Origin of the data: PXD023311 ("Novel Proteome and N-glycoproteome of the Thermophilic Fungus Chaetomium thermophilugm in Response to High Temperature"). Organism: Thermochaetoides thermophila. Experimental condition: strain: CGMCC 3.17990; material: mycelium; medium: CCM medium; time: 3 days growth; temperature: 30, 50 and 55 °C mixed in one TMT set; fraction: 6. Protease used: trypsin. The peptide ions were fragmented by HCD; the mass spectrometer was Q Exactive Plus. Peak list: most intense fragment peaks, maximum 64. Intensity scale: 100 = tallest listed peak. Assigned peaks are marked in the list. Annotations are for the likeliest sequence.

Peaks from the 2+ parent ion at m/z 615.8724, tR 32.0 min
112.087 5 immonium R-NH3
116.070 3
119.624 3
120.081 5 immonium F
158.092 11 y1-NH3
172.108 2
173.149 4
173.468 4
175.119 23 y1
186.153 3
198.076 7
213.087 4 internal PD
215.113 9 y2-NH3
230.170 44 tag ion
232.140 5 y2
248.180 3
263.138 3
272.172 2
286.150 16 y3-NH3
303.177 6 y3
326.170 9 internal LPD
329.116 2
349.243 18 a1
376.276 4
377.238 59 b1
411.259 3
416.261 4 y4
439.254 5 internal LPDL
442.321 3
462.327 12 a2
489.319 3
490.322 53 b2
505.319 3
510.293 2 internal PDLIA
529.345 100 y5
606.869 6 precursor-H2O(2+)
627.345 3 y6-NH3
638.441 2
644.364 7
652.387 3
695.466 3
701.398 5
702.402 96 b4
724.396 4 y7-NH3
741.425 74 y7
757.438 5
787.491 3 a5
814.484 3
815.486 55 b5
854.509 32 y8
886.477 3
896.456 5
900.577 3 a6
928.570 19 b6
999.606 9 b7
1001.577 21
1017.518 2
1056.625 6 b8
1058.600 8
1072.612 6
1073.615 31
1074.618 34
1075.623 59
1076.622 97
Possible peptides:
- [TMT6plex]-FLPDLIAGR: 0.99
Formula: C55[13C]4H96N13[15N]O14
Theoretical neutral mass: 1229.7335 Da
Precursor error: -2.6 ppm
Explained intensity: 67%
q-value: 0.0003
From protein: Isovaleryl-CoA dehydrogenase-like protein (CTHT_0013310, G0S1E5)
Position in protein: 159-167
Species: Chaetomium thermophilum